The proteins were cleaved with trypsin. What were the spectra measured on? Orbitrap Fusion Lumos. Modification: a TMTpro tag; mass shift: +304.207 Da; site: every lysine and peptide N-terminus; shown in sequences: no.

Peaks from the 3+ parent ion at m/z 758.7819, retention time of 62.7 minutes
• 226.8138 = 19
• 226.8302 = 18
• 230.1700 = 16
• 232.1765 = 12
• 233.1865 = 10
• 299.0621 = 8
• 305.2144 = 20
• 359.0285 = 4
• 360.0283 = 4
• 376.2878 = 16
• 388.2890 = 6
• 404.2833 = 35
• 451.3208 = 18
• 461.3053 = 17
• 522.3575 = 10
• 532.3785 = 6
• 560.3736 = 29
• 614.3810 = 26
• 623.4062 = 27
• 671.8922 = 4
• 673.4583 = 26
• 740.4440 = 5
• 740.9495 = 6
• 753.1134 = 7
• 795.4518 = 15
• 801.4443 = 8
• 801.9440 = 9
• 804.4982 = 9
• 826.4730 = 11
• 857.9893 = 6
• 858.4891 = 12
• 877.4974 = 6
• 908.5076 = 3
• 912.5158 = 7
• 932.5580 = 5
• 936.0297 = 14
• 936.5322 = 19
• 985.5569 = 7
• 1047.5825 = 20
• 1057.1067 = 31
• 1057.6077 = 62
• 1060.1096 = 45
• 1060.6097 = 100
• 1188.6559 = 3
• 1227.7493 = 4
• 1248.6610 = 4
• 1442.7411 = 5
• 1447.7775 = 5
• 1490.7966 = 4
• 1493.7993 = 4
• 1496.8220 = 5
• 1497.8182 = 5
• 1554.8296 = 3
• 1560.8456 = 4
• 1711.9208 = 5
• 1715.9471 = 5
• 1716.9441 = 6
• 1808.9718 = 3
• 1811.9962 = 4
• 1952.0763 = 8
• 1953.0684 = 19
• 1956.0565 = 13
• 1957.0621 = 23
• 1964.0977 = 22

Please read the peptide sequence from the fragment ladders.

Neutral mass 2273.324 Da (precursor m/z 758.7819, 3+).

y series, read from the C-terminus, beginning at water plus a proton (19.018):
y1 451.3208: +432.3030 = K(+304.21)
y2 522.3575: +71.0367 = A
y3 623.4062: +101.0487 = T
y5 795.4518: +172.0456 = maybe D + G; order not shown
y6 1227.7493: +432.2975 = K(+304.21)
Delta mass, final y ion to intact peptide (MH+): 1046.58 = an unread stretch

b ions: N-terminus first, starting mass one proton (1.007):
b1 404.2833: +403.2760 = V with the terminal +304.21
b2 461.3053: +57.0220 = G
b3 560.3736: +99.0683 = V
b4 673.4583: +113.0847 = L/I
b5 804.4982: +131.0399 = M
b6 932.5580: +128.0598 = Q
b7 1047.5825: +115.0245 = D

What the steps support is VGVLMQDK{172.0456}TAK; they leave the rest open. L = Leu or Ile.

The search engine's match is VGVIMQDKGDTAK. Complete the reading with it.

The gap of 172.0456 is GD, calculated 172.048.
The peptide's calculated mass is 2273.323 Da.

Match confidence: confident
Identified fragments: 305.2144: intact tag, 376.2878: a1, 404.2833: b1, 451.3208: y1, 461.3053: b2, 522.3575: y2, 532.3785: a3, 560.3736: b3, 614.3810: y6²⁺, 623.4062: y3, 671.8922: y7²⁺, 673.4583: b4, 740.4440: b8²⁺, 740.9495: b8²⁺ M+1, 753.1134: precursor-NH3³⁺, 795.4518: y5, 801.4443: y9²⁺, 801.9440: y9²⁺ M+1, 804.4982: b5, 826.4730: b10²⁺, 857.9893: y10²⁺, 858.4891: y10²⁺ M+1, 912.5158: b12²⁺, 932.5580: b6, 936.0297: y12²⁺, 936.5322: y12²⁺ M+1, 1047.5825: b7, 1227.7493: y6